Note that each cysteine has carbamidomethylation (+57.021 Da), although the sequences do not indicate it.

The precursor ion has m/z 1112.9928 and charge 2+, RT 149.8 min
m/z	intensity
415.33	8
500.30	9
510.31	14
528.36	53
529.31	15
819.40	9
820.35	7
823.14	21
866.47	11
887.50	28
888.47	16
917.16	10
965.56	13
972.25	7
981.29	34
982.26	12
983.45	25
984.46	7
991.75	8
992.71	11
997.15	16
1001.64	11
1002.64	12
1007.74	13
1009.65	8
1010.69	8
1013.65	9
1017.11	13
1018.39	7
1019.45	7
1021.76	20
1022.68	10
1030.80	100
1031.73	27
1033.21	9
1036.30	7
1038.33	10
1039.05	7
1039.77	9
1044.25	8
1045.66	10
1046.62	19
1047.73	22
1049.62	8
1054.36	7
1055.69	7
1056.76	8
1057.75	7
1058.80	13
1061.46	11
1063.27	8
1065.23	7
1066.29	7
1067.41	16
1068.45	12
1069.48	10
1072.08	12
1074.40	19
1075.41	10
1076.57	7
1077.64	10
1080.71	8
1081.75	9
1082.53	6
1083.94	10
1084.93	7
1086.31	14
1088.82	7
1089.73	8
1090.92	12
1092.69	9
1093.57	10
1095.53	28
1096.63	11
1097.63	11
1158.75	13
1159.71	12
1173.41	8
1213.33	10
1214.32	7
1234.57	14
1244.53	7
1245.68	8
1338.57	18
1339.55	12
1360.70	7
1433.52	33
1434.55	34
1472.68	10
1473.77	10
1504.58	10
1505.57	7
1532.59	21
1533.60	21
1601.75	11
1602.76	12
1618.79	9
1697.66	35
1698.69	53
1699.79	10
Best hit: LATEIPDFNQDDLEEDDVF
Probability correct: 99%
Modified residues: none; Error: +0.7 ppm; Share of listed intensity explained: 25%; Backbone bonds with an ion: 8 of 18; Source protein: Villin-1 (VIL1, P09327); Position in protein: 632-650; Species: Homo sapiens; Precursor neutral mass: 2223.971 Da; Residues the ladder does not order: L1-E4, P6-F8, Q10-D11, E15-F19
Identified fragments: 415.33 (b4+), 500.30 (a5+), 510.31 (b5-H2O+), 528.36 (b5+), 529.31 (b5+ 13C), 866.47 (y7+), 887.50 (b8+), 888.47 (b8+ 13C), 981.29 (y8+), 982.26 (y8+ 13C), 983.45 (b9-H2O+), 1001.64 (b9+), 1244.53 (b11+), 1338.57 (y11+), 1339.55 (y11+ 13C), 1472.68 (b13+), 1473.77 (b13+ 13C), 1601.75 (b14+), 1602.76 (b14+ 13C), 1697.66 (y14+)

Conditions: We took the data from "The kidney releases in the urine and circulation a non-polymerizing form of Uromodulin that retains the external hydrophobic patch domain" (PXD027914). Derived from Homo sapiens. Recorded for this sample: method: Orbitrap Fusion Lumos, chymotrypsin digest, CID. Proteolysis: chymotrypsin. The fragments were produced by CID. Fragment masses are of low resolution, good to about 0.5 m/z.